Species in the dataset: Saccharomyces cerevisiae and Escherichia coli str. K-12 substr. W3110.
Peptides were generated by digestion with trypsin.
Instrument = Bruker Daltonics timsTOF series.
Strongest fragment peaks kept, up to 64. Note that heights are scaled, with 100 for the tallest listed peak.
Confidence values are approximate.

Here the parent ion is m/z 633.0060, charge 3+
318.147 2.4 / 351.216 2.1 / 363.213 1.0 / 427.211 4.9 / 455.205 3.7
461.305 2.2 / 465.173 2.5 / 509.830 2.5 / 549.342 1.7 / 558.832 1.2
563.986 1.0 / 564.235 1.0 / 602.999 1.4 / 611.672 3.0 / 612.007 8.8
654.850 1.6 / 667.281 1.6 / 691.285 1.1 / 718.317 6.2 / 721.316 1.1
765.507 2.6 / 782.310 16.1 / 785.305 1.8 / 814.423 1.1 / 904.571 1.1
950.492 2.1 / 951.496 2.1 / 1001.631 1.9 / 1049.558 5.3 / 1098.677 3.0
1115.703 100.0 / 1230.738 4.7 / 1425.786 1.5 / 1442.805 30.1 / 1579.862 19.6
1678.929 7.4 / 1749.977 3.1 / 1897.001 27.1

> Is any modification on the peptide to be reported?
Yes, as follows: oxidation on M1.

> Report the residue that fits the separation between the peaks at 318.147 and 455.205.
The distance between the peaks is 137.058, which fits the residue mass of histidine (H), 137.059.

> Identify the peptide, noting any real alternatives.
* M[Oxidation]AVHPDDPPRPILGLPR 0.99

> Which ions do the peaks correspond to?
318.15 → b3
351.22 → internal PPR
427.21 → a4
455.21 → b4
461.31 → y8(2+)
465.17 → internal HPDD
509.83 → y9(2+)
611.67 → precursor-CH4SO(3+)
667.28 → b6
718.32 → b7-CH4SO
765.51 → y7
782.31 → b7
904.57 → y8-NH3
1001.63 → y9-NH3
1098.68 → y10-NH3
1115.70 → y10
1230.74 → y11
1425.79 → y13-NH3
1442.81 → y13
1579.86 → y14
1678.93 → y15
1749.98 → y16
1897.00 → precursor

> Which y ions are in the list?
y7, y8, y9, y10, y11, y13, y14, y15 and y16.

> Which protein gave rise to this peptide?
Mannonate dehydratase (uxuA, Q8XEG9, Escherichia coli), residues 230 to 246.

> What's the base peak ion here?
The peak at m/z 1115.703 is assigned to y10, which represents the last 10 residues (PPRPILGLPR), charge 1+.

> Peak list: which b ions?
b3, b4, b6 and b7.